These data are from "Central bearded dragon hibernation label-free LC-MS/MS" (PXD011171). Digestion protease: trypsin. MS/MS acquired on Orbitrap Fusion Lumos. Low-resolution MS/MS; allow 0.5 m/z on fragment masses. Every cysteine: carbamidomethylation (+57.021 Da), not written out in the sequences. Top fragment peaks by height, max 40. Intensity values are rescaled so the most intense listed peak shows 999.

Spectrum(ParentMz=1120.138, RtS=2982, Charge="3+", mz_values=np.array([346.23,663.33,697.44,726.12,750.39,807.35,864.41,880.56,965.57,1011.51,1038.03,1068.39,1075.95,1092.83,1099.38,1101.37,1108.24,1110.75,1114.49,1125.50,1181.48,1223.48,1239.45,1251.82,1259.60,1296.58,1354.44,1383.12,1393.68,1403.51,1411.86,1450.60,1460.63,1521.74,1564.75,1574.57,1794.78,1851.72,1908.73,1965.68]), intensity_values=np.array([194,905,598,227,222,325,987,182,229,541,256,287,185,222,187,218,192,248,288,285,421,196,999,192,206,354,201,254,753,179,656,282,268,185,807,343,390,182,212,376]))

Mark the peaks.
346.23 -> y4+, 663.33 -> y7+, 750.39 -> y8+, 807.35 -> y9+, 1011.51 -> y11+, 1239.45 -> y14+, 1296.58 -> y15+, 1393.68 -> y16+, 697.44 -> y16++, 1450.60 -> y17+, 726.12 -> y17++, 1564.75 -> y19+, 1354.44 -> y30++, 1383.12 -> y31++, 1411.86 -> y32++, 1521.74 -> y34++, 1101.37 -> y37+++, 1068.39 -> b12+, 1460.63 -> b16+, 1574.57 -> b17+, 1794.78 -> b19+, 1851.72 -> b20+, 1908.73 -> b21+, 1965.68 -> b22+, 1223.48 -> b14-NH3+, 864.41 -> y10+ or b10+, 1125.50 -> y12+ or b13+, 1114.49 -> precursor-H2O+++

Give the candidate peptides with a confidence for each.
GGSDGYGGGRGFGDGYNGYGGGPGGGNFGGSPGYGGGR (confidence 99%)

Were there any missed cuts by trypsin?
Missed cleavage count: 1; located after R10.

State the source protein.
Heterogeneous nuclear ribonucleoproteins A2/B1 isoform X4 (HNRNPA2B1, A0A6J0SJF3), residues 225 to 262.